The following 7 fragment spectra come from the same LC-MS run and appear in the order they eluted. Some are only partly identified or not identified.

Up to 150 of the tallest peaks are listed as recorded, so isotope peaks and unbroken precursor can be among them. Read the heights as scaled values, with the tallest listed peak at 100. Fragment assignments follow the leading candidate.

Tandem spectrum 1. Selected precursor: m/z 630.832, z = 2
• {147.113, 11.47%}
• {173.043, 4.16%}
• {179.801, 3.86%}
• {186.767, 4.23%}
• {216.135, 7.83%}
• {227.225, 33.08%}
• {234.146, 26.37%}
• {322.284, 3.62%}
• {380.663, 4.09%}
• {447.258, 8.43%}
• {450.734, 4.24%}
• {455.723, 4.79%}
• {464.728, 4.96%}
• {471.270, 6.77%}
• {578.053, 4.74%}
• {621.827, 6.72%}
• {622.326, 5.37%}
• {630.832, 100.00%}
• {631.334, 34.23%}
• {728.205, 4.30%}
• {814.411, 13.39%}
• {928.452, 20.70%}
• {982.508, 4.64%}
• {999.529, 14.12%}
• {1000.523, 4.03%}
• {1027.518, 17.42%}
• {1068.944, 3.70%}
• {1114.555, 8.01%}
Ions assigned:
147.11	y1
234.15	y2
447.26	y5
471.27	b4
814.41	b7
928.45	b9
464.73	b9²⁺
1027.52	b10
1114.56	b11
216.14	y2-H2O
455.72	b9-H2O²⁺
999.53	a10
621.83	precursor-H2O²⁺
630.83	precursor²⁺
622.33	precursor-H2O²⁺ iso1
631.33	precursor²⁺ iso1
1000.52	a10 iso1
Likeliest peptide: RKADEVDGGVSK
Certainty: probable
Cleavages seen: 5 of 11
Organism: Danio rerio
Neutral mass: 1259.649 Da
Stretches of unproven order: R1-D4, E5-D7

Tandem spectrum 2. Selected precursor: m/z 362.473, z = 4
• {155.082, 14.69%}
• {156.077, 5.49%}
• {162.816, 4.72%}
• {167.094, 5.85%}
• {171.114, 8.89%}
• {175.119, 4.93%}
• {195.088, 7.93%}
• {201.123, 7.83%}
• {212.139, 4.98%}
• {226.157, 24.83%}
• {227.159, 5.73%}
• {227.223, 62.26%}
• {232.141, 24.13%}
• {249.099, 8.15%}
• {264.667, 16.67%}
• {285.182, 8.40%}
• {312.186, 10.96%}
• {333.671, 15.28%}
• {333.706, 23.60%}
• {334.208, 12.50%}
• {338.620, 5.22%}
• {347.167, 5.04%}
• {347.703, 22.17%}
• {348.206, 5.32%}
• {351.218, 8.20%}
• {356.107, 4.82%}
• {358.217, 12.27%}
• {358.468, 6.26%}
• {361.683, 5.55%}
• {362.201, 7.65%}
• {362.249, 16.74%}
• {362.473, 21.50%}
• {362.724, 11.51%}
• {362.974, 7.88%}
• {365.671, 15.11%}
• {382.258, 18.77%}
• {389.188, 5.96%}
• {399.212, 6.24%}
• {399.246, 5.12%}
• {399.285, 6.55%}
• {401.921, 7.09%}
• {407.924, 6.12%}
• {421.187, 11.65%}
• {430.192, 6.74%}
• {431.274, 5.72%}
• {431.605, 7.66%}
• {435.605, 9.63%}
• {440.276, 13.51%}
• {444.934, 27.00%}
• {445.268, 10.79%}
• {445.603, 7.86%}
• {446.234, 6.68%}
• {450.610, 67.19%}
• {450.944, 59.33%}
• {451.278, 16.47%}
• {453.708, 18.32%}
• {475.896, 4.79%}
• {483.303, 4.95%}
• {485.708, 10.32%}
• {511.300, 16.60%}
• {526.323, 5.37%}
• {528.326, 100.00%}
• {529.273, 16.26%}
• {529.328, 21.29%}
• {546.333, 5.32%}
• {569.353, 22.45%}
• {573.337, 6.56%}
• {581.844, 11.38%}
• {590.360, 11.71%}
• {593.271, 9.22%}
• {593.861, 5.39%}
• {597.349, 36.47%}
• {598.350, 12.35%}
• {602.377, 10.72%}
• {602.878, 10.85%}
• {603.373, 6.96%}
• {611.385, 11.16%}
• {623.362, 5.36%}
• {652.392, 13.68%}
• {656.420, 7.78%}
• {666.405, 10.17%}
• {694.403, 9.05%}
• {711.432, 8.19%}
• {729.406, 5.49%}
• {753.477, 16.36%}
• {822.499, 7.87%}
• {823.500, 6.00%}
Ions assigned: no ion series assigned
Likeliest peptide: unknown
Neutral mass: 1445.863 Da

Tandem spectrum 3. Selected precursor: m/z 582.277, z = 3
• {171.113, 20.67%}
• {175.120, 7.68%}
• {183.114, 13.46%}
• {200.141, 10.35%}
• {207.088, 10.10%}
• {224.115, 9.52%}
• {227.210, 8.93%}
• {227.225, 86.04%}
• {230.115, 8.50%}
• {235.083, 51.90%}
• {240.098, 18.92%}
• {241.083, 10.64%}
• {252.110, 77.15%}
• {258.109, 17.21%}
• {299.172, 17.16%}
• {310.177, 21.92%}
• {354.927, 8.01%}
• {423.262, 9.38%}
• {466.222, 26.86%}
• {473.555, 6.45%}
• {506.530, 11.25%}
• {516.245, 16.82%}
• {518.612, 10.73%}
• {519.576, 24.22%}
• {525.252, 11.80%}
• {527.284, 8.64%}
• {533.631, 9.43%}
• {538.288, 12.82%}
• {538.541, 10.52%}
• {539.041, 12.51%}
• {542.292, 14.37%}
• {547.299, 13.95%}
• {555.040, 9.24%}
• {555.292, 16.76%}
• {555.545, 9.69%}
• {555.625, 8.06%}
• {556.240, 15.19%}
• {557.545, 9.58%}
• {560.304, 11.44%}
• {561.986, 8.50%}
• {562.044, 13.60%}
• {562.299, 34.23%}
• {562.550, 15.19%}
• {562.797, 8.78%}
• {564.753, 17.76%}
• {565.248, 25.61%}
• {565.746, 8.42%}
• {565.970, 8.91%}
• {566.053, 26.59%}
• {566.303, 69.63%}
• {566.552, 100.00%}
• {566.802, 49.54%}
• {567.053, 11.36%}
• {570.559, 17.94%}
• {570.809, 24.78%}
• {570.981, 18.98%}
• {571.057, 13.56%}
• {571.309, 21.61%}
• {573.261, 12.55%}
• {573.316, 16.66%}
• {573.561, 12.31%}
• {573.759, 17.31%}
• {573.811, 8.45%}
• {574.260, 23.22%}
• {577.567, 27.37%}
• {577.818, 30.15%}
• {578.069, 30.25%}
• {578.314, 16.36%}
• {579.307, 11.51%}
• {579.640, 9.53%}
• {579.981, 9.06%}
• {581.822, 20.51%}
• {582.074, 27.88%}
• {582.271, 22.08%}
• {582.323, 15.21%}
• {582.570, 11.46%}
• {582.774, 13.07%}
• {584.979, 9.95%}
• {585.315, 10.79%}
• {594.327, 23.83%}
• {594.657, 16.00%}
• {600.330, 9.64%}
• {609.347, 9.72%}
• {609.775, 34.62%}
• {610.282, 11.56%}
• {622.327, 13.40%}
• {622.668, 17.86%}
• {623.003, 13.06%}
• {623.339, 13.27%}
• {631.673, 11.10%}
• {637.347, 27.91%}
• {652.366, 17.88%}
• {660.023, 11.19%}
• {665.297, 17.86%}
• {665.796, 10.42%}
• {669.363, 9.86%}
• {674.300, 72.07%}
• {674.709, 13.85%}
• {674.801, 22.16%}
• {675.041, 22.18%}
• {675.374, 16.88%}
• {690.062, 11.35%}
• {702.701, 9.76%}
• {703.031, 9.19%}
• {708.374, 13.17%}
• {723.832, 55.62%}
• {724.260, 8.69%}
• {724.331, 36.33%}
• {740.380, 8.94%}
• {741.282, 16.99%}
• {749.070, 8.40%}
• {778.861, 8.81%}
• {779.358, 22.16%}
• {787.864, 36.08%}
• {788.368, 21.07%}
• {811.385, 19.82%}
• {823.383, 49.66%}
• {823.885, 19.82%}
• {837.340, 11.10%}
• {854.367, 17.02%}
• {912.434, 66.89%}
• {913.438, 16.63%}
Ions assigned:
175.12	y1
466.22	y8²⁺
574.26	y10²⁺
609.78	y11²⁺
674.30	y12²⁺
723.83	y13²⁺
787.86	y14²⁺
823.38	y15²⁺
171.11	b2
299.17	b3
527.28	b5
665.30	y12-H2O²⁺
778.86	y14-H2O²⁺
779.36	y14-NH3²⁺
610.28	y11²⁺ iso1
665.80	y12-H2O²⁺ iso1
674.80	y12²⁺ iso1
724.33	y13²⁺ iso1
788.37	y14²⁺ iso1
823.89	y15²⁺ iso1
Likeliest peptide: VAQVEATDRDEGNNAR
Certainty: probable
Cleavages seen: 8 of 15
Organism: Danio rerio
Neutral mass: 1743.809 Da
Stretches of unproven order: T7-D8, R9-A15

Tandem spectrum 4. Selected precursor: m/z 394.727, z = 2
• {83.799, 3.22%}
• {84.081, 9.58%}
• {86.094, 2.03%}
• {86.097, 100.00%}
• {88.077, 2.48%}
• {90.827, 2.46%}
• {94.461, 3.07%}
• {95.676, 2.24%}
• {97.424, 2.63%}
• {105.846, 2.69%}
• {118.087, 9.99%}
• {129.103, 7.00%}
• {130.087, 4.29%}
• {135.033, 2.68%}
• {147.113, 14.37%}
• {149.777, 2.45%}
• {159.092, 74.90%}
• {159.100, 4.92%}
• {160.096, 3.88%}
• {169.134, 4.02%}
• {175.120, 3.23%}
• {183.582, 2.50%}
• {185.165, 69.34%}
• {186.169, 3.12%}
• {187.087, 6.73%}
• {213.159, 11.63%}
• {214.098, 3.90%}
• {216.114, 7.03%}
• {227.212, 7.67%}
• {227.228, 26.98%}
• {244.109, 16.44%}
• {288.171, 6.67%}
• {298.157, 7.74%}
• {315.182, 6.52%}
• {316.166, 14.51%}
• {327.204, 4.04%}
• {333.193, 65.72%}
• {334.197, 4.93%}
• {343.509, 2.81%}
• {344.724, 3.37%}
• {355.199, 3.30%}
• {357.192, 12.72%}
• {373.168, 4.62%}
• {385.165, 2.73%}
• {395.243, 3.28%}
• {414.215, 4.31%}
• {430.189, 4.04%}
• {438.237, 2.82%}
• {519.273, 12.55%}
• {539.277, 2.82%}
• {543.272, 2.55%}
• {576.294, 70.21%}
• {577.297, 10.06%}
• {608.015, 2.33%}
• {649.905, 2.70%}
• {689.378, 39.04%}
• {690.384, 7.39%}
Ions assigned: no ion series assigned
Likeliest peptide: no reliable match
Neutral mass: 787.439 Da

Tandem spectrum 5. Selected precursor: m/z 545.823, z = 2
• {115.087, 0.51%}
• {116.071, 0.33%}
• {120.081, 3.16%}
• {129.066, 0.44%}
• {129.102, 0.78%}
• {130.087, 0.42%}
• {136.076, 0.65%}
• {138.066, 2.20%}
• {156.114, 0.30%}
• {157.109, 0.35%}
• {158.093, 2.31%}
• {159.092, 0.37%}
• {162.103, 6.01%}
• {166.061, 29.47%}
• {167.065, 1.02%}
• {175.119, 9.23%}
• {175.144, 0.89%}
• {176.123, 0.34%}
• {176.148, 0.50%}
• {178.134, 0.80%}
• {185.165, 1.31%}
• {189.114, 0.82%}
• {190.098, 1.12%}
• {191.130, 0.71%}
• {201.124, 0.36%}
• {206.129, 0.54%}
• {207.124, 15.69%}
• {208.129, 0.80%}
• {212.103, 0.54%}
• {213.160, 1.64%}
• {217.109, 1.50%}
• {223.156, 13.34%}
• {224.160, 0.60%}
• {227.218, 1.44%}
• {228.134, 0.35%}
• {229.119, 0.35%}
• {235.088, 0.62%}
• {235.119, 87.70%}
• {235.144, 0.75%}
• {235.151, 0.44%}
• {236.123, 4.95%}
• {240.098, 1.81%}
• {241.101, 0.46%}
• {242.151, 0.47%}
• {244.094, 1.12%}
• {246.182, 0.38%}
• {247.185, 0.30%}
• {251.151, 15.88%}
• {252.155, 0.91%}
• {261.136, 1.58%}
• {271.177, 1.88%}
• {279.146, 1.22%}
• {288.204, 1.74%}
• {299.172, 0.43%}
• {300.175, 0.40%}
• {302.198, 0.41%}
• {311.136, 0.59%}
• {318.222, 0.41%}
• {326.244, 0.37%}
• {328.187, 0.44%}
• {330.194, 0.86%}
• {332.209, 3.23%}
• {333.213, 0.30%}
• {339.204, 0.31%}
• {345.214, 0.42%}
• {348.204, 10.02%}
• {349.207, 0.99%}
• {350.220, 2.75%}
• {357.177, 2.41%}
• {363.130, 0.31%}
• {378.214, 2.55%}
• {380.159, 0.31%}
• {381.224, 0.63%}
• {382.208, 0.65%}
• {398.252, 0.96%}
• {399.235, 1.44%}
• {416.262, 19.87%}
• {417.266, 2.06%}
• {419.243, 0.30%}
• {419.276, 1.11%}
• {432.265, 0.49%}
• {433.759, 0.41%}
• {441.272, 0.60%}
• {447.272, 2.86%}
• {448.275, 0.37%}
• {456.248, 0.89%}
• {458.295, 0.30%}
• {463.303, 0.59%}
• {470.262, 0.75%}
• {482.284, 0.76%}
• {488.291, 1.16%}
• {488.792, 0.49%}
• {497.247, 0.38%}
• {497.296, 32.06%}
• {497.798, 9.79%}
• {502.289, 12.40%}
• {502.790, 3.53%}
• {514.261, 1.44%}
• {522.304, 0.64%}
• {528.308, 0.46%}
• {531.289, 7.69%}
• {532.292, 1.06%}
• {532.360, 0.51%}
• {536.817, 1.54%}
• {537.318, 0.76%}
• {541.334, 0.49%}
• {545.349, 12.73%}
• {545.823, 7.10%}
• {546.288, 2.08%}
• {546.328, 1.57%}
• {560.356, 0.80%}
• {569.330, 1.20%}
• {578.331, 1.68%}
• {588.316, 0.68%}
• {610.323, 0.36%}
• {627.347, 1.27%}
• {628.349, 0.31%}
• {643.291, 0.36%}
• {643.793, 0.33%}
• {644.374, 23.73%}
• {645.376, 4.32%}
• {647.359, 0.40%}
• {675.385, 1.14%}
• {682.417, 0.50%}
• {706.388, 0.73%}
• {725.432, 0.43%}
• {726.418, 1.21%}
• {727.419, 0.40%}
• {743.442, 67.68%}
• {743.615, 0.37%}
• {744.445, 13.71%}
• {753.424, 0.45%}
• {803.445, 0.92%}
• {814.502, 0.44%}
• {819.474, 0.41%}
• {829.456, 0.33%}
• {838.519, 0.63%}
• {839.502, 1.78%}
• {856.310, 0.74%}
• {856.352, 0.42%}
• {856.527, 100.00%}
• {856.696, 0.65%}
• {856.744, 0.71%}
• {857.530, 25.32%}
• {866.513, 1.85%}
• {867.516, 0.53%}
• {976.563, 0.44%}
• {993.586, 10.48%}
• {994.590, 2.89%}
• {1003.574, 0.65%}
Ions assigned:
175.12	y1
288.20	y2
416.26	y3
399.24	b3
675.39	b5
803.45	b6
157.11	y1-H2O
158.09	y1-NH3
271.18	y2-NH3
398.25	y3-H2O
381.22	b3-H2O
382.21	b3-NH3
536.82	precursor-H2O²⁺
545.82	precursor²⁺
136.08	immonium Y
176.12	y1 iso1
417.27	y3 iso1
537.32	precursor-H2O²⁺ iso1
546.33	precursor²⁺ iso1
Likeliest peptide: ELRLYQLR
Certainty: likely
Neutral mass: 1089.631 Da

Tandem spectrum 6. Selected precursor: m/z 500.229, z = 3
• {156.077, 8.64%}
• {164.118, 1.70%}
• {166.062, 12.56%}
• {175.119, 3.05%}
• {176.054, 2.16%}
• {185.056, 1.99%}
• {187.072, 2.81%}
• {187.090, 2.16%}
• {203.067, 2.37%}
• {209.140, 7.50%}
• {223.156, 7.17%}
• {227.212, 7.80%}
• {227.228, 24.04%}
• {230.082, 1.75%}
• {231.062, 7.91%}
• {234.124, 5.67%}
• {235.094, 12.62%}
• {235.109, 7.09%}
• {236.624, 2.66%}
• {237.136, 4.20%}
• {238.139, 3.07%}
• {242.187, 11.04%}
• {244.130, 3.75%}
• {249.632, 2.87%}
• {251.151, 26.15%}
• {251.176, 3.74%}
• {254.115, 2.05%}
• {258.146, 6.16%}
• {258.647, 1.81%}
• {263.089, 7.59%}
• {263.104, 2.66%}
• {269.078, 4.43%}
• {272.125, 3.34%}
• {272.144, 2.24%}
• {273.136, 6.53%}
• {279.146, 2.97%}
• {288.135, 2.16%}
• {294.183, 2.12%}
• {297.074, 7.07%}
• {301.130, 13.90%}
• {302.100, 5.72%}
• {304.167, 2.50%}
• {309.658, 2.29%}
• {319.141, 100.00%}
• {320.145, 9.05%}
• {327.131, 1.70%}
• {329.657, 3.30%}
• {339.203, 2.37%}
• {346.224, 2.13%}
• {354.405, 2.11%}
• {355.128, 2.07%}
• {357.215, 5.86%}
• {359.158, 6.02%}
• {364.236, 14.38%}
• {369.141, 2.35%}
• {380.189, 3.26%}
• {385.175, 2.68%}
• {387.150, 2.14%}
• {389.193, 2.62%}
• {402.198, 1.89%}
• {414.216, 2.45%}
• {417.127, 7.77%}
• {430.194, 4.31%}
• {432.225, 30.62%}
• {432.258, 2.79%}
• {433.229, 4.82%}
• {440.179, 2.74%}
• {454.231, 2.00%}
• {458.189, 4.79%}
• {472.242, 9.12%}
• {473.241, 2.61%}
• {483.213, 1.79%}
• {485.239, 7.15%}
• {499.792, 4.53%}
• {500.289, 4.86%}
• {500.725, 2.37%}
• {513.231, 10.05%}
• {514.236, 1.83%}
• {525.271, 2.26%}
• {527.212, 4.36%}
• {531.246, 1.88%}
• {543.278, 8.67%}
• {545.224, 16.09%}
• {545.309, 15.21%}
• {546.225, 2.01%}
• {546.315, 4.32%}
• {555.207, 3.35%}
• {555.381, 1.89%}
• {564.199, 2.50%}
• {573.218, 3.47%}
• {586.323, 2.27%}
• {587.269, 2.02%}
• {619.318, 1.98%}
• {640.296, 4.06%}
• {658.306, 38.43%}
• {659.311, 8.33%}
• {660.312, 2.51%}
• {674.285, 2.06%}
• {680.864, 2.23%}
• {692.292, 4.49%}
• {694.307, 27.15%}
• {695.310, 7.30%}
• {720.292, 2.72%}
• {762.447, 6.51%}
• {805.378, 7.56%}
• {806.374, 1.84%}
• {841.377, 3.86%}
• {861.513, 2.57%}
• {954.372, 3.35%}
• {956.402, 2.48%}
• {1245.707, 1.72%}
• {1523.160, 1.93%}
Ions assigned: no ion series assigned
Likeliest peptide: no reliable match
Neutral mass: 1497.665 Da

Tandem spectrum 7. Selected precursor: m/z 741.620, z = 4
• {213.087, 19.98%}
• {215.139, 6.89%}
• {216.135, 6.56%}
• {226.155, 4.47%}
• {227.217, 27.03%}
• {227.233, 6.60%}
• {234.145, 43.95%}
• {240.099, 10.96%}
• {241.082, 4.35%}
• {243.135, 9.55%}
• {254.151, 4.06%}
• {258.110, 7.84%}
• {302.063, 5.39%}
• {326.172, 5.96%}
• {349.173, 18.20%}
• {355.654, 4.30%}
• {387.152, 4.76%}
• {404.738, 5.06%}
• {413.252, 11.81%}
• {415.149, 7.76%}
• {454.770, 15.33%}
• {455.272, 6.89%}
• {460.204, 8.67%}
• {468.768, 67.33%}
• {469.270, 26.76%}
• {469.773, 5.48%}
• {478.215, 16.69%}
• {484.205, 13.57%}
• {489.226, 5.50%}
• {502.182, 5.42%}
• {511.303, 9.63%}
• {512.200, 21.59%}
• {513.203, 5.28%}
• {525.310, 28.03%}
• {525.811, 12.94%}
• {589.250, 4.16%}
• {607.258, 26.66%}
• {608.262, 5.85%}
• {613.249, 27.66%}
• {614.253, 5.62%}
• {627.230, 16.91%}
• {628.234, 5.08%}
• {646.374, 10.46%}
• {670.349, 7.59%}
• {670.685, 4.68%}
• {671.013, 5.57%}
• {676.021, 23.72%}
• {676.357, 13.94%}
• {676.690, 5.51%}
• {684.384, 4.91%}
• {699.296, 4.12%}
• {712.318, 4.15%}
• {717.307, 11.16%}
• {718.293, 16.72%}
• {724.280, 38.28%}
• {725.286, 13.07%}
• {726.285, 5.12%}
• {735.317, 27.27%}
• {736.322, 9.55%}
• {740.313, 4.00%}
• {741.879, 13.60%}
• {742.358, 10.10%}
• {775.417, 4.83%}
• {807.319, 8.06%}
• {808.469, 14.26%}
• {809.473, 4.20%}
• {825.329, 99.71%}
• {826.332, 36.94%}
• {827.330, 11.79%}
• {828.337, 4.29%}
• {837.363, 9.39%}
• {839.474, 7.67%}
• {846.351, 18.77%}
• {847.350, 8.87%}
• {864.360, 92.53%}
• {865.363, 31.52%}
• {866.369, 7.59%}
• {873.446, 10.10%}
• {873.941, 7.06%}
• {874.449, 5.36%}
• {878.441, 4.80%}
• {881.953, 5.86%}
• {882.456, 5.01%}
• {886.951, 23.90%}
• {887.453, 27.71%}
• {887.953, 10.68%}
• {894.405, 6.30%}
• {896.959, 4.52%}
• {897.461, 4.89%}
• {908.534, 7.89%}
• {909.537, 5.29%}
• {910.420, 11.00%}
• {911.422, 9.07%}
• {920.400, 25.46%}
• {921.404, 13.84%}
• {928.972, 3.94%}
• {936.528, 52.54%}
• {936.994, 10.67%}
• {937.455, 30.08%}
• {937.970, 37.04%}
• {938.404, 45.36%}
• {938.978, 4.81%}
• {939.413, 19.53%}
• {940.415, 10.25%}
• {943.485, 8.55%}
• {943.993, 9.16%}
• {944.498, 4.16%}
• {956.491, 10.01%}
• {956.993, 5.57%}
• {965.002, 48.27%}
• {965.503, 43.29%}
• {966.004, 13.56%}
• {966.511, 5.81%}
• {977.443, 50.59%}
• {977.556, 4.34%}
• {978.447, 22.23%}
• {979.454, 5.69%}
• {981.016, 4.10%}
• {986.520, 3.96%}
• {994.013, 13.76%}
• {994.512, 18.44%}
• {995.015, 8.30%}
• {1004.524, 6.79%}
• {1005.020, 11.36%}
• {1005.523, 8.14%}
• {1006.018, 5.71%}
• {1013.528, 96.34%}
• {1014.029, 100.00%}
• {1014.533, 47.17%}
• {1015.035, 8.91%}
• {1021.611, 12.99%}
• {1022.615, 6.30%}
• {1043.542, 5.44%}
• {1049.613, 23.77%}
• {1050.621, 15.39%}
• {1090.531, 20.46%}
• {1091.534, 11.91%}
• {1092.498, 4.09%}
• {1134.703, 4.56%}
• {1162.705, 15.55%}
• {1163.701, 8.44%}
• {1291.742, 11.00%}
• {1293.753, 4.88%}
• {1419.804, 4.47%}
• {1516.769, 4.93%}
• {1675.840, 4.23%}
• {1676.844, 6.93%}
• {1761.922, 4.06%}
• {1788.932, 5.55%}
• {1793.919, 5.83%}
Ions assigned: no ion series assigned
Likeliest peptide: no peptide assigned
Neutral mass: 2962.451 Da

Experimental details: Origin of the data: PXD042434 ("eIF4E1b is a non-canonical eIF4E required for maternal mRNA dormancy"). The biological source of the sample is Danio rerio. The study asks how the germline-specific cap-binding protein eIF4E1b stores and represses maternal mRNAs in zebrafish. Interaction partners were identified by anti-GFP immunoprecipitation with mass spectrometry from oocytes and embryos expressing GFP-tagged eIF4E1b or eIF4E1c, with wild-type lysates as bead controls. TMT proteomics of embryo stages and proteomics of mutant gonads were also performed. Proteins were subjected to digestion with trypsin. Fragmentation type: HCD.